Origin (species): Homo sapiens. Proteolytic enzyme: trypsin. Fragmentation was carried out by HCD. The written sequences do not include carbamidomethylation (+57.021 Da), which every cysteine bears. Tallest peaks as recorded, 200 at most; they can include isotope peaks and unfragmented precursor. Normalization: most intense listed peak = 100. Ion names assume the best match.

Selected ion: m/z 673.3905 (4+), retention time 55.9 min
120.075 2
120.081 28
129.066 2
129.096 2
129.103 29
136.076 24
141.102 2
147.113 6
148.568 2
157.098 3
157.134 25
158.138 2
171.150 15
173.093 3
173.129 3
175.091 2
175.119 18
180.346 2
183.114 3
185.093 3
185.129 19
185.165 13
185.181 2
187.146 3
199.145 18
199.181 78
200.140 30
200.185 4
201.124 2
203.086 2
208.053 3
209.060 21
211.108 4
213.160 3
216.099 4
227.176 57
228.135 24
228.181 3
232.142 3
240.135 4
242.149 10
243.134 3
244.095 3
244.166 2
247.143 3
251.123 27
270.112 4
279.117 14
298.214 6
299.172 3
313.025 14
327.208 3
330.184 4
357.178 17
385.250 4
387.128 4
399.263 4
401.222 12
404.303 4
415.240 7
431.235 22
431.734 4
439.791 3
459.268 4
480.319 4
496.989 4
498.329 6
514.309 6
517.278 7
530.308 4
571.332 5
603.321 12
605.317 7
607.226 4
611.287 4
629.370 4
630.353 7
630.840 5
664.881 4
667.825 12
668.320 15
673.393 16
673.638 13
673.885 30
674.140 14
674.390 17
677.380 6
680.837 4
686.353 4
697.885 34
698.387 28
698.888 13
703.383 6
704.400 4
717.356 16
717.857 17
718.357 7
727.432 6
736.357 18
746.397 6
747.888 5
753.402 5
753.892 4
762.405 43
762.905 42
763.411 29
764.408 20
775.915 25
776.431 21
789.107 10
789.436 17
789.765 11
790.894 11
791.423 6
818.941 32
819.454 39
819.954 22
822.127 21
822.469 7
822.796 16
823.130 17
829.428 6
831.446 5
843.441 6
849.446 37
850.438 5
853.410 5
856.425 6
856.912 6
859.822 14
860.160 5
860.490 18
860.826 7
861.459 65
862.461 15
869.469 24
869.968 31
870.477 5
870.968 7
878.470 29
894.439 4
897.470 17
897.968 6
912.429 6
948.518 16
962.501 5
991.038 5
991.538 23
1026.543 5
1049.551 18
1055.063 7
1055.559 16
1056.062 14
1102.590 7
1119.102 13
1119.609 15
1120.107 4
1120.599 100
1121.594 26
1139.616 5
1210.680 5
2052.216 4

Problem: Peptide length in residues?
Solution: Its length is 22 residues.

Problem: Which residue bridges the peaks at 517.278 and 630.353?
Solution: Spacing 113.075 -> leucine or isoleucine (L/I), residue mass 113.084.

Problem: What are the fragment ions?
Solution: 175.119 [y1], 517.278 [y4], 630.353 [y5], 697.885 [y11²⁺], 762.405 [y12²⁺], 818.941 [y13²⁺], 869.469 [y14²⁺], 1055.063 [y17²⁺], 1119.102 [y18²⁺], 746.397 [y18³⁺], 789.107 [y19³⁺], 822.127 [y20³⁺], 859.822 [y21³⁺], 227.176 [b2], 753.402 [y12-H2O²⁺], 753.892 [y12-NH3²⁺], 199.181 [a2], 673.393 [precursor⁴⁺], 120.081 [imm F], 136.076 [imm Y], 200.185 [a2 isotope], 228.181 [b2 isotope], 673.638 [precursor⁴⁺ isotope], 673.885 [precursor⁴⁺ 2nd isotope], 674.140 [precursor⁴⁺ 3rd isotope], 698.387 [y11²⁺ isotope], 698.888 [y11²⁺ 2nd isotope], 762.905 [y12²⁺ isotope], 763.411 [y12²⁺ 2nd isotope], 789.436 [y19³⁺ isotope], 789.765 [y19³⁺ 2nd isotope], 822.469 [y20³⁺ isotope], 860.160 [y21³⁺ isotope], 869.968 [y14²⁺ isotope], 870.477 [y14²⁺ 2nd isotope], 1055.559 [y17²⁺ isotope], 1056.062 [y17²⁺ 2nd isotope], 1119.609 [y18²⁺ isotope], 1120.107 [y18²⁺ 2nd isotope]

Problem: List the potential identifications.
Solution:
  ILVKKEELTLEGIRQFYINVER 99%

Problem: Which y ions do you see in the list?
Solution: y1, y4, y5, y11, y12, y13, y14, y17, y18, y19, y20 and y21.